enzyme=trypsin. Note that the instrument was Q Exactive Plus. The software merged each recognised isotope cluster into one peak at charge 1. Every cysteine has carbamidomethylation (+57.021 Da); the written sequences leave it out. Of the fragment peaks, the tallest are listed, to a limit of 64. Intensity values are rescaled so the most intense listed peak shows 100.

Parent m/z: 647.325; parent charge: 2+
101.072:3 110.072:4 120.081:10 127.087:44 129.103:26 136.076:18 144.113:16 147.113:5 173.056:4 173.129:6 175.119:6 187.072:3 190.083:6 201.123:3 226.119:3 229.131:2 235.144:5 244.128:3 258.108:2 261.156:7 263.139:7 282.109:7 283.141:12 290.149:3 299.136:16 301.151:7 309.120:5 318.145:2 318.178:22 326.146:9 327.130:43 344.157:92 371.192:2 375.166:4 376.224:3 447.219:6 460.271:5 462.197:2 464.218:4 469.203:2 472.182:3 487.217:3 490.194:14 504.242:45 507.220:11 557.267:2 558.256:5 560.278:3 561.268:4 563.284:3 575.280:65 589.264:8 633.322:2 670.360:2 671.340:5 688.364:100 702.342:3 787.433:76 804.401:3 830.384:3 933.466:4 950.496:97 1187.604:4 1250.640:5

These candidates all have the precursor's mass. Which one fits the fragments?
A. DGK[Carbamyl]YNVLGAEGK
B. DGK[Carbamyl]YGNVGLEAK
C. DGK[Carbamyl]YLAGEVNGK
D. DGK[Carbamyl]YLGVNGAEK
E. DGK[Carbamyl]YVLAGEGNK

Best fit: E
b and y ion matches: 6 for A, 7 for B, 7 for C, 6 for D and 12 for E.

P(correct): 90%
Peaks accounted for:
688.364	y7
950.496	y9
344.157	b3
787.433	y8
575.280	y6
504.242	y5
327.130	b3-NH3
129.103	y1-H2O
318.178	y3
136.076	immonium Y
490.194	b4-NH3
507.220	b4
326.146	b3-H2O
589.264	b5-NH3
301.151	y3-NH3
261.156	y2
263.139	int YV
447.219	y4
235.144	int YV-CO
558.256	y6-NH3
147.113	y1
671.340	y7-NH3
173.056	b2
933.466	y9-NH3
376.224	int YVL
487.217	y5-NH3
702.342	b6-NH3
187.072	int GE
244.128	y2-NH3
670.360	y7-H2O
557.267	y6-H2O
371.192	int LAGE
229.131	int GK[Carbamyl]
258.108	int AGE